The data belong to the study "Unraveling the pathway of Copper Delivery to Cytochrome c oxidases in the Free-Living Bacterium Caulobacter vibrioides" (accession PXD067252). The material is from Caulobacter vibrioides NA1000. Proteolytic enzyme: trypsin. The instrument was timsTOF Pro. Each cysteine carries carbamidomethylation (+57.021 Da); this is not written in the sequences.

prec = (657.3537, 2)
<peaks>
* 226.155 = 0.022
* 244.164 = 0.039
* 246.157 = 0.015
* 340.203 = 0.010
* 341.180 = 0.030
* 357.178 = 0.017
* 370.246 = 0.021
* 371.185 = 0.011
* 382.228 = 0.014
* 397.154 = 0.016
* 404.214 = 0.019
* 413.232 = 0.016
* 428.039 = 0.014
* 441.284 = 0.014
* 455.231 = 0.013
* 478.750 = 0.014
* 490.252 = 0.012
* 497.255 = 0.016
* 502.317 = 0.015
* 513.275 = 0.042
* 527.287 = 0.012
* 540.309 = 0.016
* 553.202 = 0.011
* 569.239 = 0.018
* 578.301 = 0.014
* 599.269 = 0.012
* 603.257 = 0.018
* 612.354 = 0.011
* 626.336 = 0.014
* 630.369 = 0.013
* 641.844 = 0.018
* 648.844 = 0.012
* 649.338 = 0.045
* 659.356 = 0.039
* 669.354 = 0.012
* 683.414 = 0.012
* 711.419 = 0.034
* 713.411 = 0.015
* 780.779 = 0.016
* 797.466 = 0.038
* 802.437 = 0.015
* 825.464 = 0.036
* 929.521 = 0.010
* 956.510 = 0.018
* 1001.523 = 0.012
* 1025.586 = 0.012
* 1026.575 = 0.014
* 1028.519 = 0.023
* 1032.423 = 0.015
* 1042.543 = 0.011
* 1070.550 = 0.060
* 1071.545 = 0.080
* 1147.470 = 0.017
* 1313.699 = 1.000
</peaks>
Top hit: RLGADVVNMNPK (confidence 0.99)
Calculated mass: 1312.6922 Da | Error: +0.5 ppm | Explained intensity: 22% | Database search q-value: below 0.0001 | Protein: Aspartate carbamoyltransferase catalytic subunit (pyrB, Q9A5K4) | Location: 89-100 | Taxon: Caulobacter vibrioides
Explained peaks: 226.155 is y2-H2O, 244.164 is y2, 340.203 is y3-H2O, 341.180 is y3-NH3, 413.232 is b8 2+, 478.750 is b9 2+, 513.275 is b5, 612.354 is b6, 648.844 is parent-NH3 2+, 711.419 is b7, 797.466 is a8, 825.464 is b8, 956.510 is b9, 1070.550 is b10, 1071.545 is b10 isotope